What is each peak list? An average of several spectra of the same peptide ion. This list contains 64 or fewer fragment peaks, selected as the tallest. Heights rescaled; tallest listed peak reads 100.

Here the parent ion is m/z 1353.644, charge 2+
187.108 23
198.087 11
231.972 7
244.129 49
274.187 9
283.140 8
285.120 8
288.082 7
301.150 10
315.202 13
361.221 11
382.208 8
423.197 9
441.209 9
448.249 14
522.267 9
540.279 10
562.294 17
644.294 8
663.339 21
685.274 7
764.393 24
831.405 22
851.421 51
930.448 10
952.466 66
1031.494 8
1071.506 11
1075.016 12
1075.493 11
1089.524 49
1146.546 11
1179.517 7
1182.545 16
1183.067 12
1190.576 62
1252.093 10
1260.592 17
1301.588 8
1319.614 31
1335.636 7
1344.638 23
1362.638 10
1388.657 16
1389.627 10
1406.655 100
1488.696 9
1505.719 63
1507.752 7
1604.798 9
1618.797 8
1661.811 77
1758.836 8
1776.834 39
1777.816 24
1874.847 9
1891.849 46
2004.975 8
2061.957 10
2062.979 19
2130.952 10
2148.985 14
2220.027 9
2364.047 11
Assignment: SVGVGSASGIDDGVVSETHTSTTNSSVR
Confidence in the match: 0.99
Modified residues: none; Theoretical neutral mass: 2705.2740 Da
Matched peaks:
274.19	y2
361.22	y3
448.25	y4
562.29	y5
663.34	y6
764.39	y7
851.42	y8
952.47	y9
1089.52	y10
1190.58	y11
1319.61	y12
1406.66	y13
1505.72	y14
1604.80	y15
1661.81	y16
831.41	y16(2+)
1776.83	y17
1891.85	y18
2004.98	y19
2061.96	y20
1031.49	y20(2+)
2148.99	y21
1075.02	y21(2+)
2220.03	y22
1182.55	y24(2+)
1260.59	y26(2+)
187.11	b2
244.13	b3
930.45	b11
1071.51	y10-H2O
1301.59	y12-H2O
1388.66	y13-H2O
1389.63	y13-NH3
1488.70	y14-NH3
1758.84	y17-H2O
1874.85	y18-NH3
1252.09	y26-NH3(2+)
382.21	b5-H2O
540.28	b7-H2O
1344.64	p-H2O(2+)
288.08	DDG internal
301.15	GVGS internal
1183.07	y24(2+) M+1
1777.82	y17 M+1
2062.98	y20 M+1

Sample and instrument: Organism: Escherichia coli. Spectra were acquired by HCD fragmentation.